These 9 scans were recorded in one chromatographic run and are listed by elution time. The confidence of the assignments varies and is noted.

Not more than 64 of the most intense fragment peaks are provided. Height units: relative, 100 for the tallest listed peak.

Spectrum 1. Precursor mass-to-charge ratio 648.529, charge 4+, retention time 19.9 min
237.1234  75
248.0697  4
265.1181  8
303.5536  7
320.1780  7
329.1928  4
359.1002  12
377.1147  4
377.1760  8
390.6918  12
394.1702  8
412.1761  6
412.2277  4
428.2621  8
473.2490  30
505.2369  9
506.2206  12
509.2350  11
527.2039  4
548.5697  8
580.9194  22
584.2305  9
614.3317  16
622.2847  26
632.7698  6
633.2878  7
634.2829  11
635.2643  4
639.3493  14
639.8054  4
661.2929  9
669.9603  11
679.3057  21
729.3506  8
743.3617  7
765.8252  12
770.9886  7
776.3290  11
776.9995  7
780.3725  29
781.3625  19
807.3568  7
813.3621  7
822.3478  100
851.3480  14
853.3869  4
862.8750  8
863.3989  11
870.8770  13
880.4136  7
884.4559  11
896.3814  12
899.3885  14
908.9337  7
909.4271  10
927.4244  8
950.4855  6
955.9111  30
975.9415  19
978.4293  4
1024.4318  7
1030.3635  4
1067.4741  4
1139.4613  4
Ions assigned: {"y3+": 329.1928, "y4+": 428.2621, "y6+": 614.3317, "y7+": 729.3506, "y12++": 622.2847, "y15++": 765.8252, "y16++": 822.3478, "y16+++": 548.5697, "y17++": 870.8770, "y17+++": 580.9194, "y18++": 899.3885, "y19++": 955.9111, "y20+++": 669.9603, "b6+": 527.2039, "b7+": 584.2305, "b10+": 851.3480, "y21-NH3++": 1024.4318, "b9-H2O+": 776.3290, "int. P[Oxidation]GPSGP": 509.2350}
Best hit: GDP[Oxidation]GPSGPP[Oxidation]GPP[Oxidation]GDDGERGDDGEVGPR (less likely)

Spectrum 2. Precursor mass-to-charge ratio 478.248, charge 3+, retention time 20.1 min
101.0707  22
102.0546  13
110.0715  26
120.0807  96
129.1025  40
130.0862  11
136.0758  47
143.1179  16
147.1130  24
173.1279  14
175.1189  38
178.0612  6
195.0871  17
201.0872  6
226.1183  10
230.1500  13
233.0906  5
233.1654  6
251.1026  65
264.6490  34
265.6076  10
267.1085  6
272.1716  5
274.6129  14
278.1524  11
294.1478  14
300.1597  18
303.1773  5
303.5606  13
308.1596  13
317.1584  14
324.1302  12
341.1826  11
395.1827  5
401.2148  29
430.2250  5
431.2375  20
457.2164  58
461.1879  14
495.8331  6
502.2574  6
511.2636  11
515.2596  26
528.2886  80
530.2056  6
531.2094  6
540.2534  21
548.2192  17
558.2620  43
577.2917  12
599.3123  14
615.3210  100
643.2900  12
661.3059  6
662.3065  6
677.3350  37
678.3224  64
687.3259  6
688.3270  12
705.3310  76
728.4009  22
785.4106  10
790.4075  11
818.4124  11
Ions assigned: {"y1+": 175.1189, "y2+": 303.1773, "y3+": 431.2375, "y4+": 528.2886, "y4++": 264.6490, "y5+": 615.3210, "y5++": 308.1596, "y6+": 728.4009, "b4+": 457.2164, "b5+": 558.2620, "b6+": 705.3310, "b7+": 818.4124, "y4-NH3+": 511.2636, "b5-H2O+": 540.2534, "b6-H2O+": 687.3259, "a6+": 677.3350, "int. PQ": 226.1183, "imm Q": 101.0707, "imm F": 120.0807}
Best hit: RNAN[Deamidated]TFISPQQR (about even) or RN[Deamidated]ANTFISPQQR (less likely)
Protein's organism: Homo sapiens

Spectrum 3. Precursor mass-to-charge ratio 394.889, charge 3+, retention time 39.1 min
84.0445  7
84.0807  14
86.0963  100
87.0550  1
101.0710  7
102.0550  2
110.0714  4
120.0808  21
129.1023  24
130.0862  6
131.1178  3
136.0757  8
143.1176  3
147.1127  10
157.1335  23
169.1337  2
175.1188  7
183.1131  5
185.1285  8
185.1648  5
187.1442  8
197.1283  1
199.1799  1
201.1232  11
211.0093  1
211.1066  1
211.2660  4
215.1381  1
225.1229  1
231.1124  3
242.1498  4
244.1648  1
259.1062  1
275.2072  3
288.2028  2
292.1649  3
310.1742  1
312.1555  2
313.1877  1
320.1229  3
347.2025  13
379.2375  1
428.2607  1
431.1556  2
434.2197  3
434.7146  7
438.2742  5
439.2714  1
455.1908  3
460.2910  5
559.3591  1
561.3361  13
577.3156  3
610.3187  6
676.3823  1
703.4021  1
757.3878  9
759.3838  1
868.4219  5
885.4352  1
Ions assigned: {"y1+": 147.1127, "y2+": 275.2072, "y3+": 438.2742, "y5+": 610.3187, "y6+": 757.3878, "b2+": 185.1285, "y1-H2O+": 129.1023, "y1-NH3+": 130.0862, "y7-NH3+": 868.4219, "y7-NH3++": 434.7146, "a2+": 157.1335, "int. IQ": 242.1498, "int. YK": 292.1649, "int. AIQ": 313.1877, "int. FGN[Deamidated]": 320.1229, "imm Q-NH3": 84.0445, "imm K-NH3": 84.0807, "imm L/I": 86.0963, "imm Q": 101.0710, "imm F": 120.0808, "imm Y": 136.0757}
Best hit: LAIQFGN[Deamidated]YKK (almost certain)
Theoretical neutral mass: 1181.6445 Da | Explained intensity: 68% | Protein's organism: Homo sapiens

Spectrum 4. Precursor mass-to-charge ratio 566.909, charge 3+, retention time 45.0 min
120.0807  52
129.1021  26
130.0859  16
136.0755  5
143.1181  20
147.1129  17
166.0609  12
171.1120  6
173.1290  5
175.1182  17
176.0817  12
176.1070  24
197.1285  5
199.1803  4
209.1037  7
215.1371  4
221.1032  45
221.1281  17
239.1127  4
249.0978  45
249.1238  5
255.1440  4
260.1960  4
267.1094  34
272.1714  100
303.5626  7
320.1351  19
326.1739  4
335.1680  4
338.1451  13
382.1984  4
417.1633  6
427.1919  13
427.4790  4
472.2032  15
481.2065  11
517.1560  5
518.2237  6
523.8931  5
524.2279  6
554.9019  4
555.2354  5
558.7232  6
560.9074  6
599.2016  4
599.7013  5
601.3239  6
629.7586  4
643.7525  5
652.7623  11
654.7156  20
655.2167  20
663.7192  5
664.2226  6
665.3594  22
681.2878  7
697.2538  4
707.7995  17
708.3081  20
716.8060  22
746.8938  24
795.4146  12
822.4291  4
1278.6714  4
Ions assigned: {"y1+": 147.1129, "y2+": 260.1960, "y7++": 481.2065, "y11++": 681.2878, "y12++": 716.8060, "y13+++": 523.8931, "b2+": 267.1094, "b3+": 338.1451, "b11++": 663.7192, "y1-H2O+": 129.1021, "y1-NH3+": 130.0859, "y7-H2O++": 472.2032, "y9-NH3++": 558.7232, "y12-H2O++": 707.7995, "b2-H2O+": 249.0978, "b3-H2O+": 320.1351, "b9-H2O++": 517.1560, "b11-H2O++": 654.7156, "a2+": 239.1127, "precursor-H2O+++": 560.9074, "int. AV-CO": 143.1181, "int. AV": 171.1120, "int. HA": 209.1037, "imm F": 120.0807, "y13+++ iso1": 524.2279, "b11-H2O++ iso1": 655.2167, "b11++ iso1": 664.2226}
Best hit: EHAVEGDC[Carbamidomethyl]DFQLLK with a calcium ion in place of two protons (+37.947 Da); the site is not settled (highly likely)
Protein's organism: Homo sapiens

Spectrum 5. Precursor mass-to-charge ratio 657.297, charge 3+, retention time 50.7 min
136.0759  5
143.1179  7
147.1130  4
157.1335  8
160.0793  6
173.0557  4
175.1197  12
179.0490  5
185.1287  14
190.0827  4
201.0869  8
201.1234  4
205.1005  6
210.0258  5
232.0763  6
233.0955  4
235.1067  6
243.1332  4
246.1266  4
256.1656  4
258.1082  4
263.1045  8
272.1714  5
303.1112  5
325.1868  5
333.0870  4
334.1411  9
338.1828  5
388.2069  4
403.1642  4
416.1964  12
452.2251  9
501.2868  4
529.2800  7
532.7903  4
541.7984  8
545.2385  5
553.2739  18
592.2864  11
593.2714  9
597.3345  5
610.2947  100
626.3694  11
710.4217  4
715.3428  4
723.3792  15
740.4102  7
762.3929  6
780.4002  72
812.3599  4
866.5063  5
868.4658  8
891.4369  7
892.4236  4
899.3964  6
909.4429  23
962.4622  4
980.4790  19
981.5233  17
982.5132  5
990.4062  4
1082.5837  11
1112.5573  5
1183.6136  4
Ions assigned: {"y1+": 175.1197, "y2+": 338.1828, "y3+": 452.2251, "y4+": 553.2739, "y5+": 610.2947, "y6+": 723.3792, "y7+": 780.4002, "y8+": 909.4429, "y9+": 980.4790, "b2+": 185.1287, "b3+": 256.1656, "b4+": 416.1964, "b5+": 529.2800, "b7+": 715.3428, "b9+": 990.4062, "y5-H2O+": 592.2864, "y5-NH3+": 593.2714, "y7-H2O+": 762.3929, "y8-H2O+": 891.4369, "y8-NH3+": 892.4236, "y9-H2O+": 962.4622, "b8-H2O+": 812.3599, "a2+": 157.1335, "a5+": 501.2868, "int. GN[Deamidated]": 173.0557, "int. AE": 201.0869, "int. AC[Carbamidomethyl]": 232.0763, "int. LE": 243.1332, "int. AEG": 258.1082, "int. AAC[Carbamidomethyl]": 303.1112, "int. GN[Deamidated]C[Carbamidomethyl]": 333.0870, "int. C[Carbamidomethyl]LE": 403.1642, "imm Y": 136.0759}
Best hit: LAAC[Carbamidomethyl]LEGN[Deamidated]C[Carbamidomethyl]AEGLGTNYR (highly likely)
Theoretical neutral mass: 1968.8670 Da | Explained intensity: 69% | Protein's organism: Homo sapiens

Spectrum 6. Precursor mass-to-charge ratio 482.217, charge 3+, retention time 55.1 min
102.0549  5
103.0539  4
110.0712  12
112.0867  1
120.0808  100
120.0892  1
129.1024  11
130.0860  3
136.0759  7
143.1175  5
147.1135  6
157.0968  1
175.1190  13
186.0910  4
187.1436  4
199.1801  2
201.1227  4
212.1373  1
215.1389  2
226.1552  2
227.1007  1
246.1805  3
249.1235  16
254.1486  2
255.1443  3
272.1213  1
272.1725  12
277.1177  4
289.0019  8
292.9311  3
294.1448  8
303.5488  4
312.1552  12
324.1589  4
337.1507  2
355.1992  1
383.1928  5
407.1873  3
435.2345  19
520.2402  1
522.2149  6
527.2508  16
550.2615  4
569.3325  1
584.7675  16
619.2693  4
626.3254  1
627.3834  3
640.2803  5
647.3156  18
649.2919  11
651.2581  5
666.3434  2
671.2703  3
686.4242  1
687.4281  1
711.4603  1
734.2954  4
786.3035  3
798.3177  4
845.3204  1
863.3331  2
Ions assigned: {"y1+": 175.1190, "y2+": 272.1725, "y3+": 435.2345, "y4+": 550.2615, "y5+": 647.3156, "y5++": 324.1589, "y9++": 527.2508, "y10++": 584.7675, "y11++": 649.2919, "b2+": 277.1177, "b7+": 798.3177, "y2-NH3+": 255.1443, "y11-H2O++": 640.2803, "a2+": 249.1235, "int. GV-CO": 129.1024, "int. GV": 157.0968, "int. DGV": 272.1213, "int. GVLD[Cation:Na]": 407.1873, "imm E": 102.0549, "imm R-NH3": 112.0867, "imm F": 120.0808, "imm Y": 136.0759}
Best hit: FEDGVLDPDYPR and a sodium ion in place of a proton (+21.982 Da), position not fixed by the fragments (highly likely)
Protein's organism: Homo sapiens

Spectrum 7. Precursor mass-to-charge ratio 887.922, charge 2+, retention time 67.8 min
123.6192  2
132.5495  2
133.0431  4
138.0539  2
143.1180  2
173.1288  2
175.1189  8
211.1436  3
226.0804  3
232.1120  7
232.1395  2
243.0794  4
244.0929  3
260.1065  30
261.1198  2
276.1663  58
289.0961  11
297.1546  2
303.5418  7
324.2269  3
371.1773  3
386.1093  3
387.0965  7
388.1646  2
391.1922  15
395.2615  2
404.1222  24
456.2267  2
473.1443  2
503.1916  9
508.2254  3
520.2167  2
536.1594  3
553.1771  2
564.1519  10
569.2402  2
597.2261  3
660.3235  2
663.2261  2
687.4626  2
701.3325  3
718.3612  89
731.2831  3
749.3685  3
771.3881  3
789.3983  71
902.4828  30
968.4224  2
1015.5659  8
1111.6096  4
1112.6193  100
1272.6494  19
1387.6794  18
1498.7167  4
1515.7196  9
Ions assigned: {"y1+": 175.1189, "y2+": 276.1663, "y3+": 391.1922, "b2+": 260.1065, "b3+": 388.1646, "b4+": 503.1916, "b5+": 663.2261, "a2+": 232.1120, "int. PLL": 324.2269, "int. C[Carbamidomethyl]PL": 371.1773, "int. C[Carbamidomethyl]QD": 404.1222, "int. C[Carbamidomethyl]QDC[Carbamidomethyl]": 564.1519, "imm C(cam)": 133.0431}
Best hit: VC[Carbamidomethyl]QDC[Carbamidomethyl]PLLAPLN[Deamidated]DTR picked at isotope +2 (highly likely)
Theoretical neutral mass: 1771.8233 Da | Explained intensity: 28% | Protein's organism: Homo sapiens

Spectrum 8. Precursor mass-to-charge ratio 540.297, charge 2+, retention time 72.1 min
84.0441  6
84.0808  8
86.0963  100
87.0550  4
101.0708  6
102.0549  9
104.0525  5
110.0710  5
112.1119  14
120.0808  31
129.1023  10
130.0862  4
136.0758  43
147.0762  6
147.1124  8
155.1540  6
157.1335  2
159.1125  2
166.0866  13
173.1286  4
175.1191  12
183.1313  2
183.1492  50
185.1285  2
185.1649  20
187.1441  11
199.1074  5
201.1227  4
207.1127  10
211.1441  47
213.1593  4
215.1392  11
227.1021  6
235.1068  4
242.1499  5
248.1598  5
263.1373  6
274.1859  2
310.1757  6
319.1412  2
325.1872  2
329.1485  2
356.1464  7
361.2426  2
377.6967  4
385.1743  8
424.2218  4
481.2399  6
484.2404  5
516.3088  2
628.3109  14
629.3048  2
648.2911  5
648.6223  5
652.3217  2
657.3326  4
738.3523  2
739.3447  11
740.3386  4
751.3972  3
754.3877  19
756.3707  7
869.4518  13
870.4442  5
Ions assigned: {"y1+": 147.1124, "y2+": 310.1757, "y3+": 424.2218, "y4+": 481.2399, "y5+": 628.3109, "y6+": 756.3707, "y7+": 869.4518, "b2+": 211.1441, "y1-H2O+": 129.1023, "y1-NH3+": 130.0862, "y6-NH3+": 739.3447, "a1+": 112.1119, "a2+": 183.1492, "int. AI-CO": 157.1335, "int. AI": 185.1285, "int. IQ": 242.1499, "int. FGN": 319.1412, "imm Q-NH3": 84.0441, "imm K-NH3": 84.0808, "imm L/I": 86.0963, "imm N": 87.0550, "imm Q": 101.0708, "imm F": 120.0808, "imm Y": 136.0758}
Best hit: [Delta:H(2)C(2)]-LAIQFGNYK (more likely than not)

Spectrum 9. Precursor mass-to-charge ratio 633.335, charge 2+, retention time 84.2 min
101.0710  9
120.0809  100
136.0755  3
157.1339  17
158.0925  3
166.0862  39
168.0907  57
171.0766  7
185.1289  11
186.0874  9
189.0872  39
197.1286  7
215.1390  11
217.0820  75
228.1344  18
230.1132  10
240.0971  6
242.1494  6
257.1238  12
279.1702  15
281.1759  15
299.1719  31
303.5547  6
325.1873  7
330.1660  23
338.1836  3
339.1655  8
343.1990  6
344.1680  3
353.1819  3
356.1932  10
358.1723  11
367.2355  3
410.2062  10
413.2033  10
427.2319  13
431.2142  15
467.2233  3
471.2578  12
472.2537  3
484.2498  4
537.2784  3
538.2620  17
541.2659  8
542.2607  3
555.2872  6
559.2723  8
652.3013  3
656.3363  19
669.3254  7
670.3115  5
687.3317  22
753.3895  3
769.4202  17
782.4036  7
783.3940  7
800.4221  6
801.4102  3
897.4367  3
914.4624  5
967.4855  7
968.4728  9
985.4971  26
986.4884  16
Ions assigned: {"b2+": 217.0820, "b4+": 472.2537, "b6+": 687.3317, "b6++": 344.1680, "b7+": 800.4221, "b8+": 914.4624, "y1-NH3+": 158.0925, "y5-NH3+": 559.2723, "b5-H2O+": 555.2872, "b6-H2O+": 669.3254, "b6-NH3+": 670.3115, "b7-H2O+": 782.4036, "b7-NH3+": 783.3940, "b8-NH3+": 897.4367, "a2+": 189.0872}
Best hit: TDVRTNINSSR picked at isotope +3 (highly likely)
Theoretical neutral mass: 1261.6375 Da | Explained intensity: 23% | Protein's organism: Homo sapiens

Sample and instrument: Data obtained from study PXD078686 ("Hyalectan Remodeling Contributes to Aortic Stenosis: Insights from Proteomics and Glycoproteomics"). The sample was obtained from Homo sapiens. The peptides come from proteins digested with trypsin. Measured on Q Exactive HF (HCD).